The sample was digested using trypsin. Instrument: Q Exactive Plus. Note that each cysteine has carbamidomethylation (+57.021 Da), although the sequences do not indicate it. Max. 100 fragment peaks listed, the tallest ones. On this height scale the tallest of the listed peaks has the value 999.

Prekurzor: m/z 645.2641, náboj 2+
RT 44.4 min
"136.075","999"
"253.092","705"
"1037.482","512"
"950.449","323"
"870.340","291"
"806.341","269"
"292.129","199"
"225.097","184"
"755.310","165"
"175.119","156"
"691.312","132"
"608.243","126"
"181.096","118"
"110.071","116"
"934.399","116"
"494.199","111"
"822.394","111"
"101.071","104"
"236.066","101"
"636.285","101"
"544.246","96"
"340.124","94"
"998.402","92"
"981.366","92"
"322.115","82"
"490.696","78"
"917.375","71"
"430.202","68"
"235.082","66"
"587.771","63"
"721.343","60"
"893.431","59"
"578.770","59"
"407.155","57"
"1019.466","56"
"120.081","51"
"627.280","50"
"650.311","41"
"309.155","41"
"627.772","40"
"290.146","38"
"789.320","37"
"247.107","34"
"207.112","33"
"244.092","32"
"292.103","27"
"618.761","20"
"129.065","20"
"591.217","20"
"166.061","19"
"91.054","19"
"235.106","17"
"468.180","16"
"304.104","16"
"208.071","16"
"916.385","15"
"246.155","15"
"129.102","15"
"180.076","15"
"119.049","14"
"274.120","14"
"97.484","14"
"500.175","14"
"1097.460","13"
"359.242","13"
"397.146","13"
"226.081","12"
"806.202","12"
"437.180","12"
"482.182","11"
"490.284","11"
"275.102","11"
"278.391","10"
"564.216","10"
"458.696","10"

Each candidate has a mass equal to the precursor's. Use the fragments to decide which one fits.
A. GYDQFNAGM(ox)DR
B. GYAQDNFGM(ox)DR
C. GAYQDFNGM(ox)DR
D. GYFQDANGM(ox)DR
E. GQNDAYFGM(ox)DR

Answer: C
Matched ions (b and y): 4 for A, 8 for B, 10 for C, 5 for D and 4 for E.

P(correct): 0.99
Peaks accounted for: 101.071 [a2]; 120.081 [Imm-F]; 129.065 [b2]; 136.075 [Imm-Y]; 175.119 [y1]; 274.120 [b3-H2O]; 290.146 [y2]; 292.129 [b3]; 407.155 [int YQD]; 430.202 [y4-CH4SO]; 437.180 [y3]; 490.696 [y8-H2O 2+]; 494.199 [y4]; 544.246 [y5-CH4SO]; 591.217 [y5-NH3]; 608.243 [y5]; 691.312 [y6-CH4SO]; 755.310 [y6]; 806.341 [y7-CH4SO]; 870.340 [y7]; 934.399 [y8-CH4SO]; 981.366 [y8-NH3]; 998.402 [y8]; 1097.460 [y9-CH4SO]
Looks chimeric with: DHSGATACMLAR/2 at m/z 645.29, with 246.155 [y2]; 253.092 [b2]; 340.124 [b3]; 359.242 [y3]; 397.146 [b4]; 468.180 [b5]; 650.311 [y5]; 721.343 [y6]; 822.394 [y7]; 893.431 [y8]; 950.449 [y9]; 1037.482 [y10]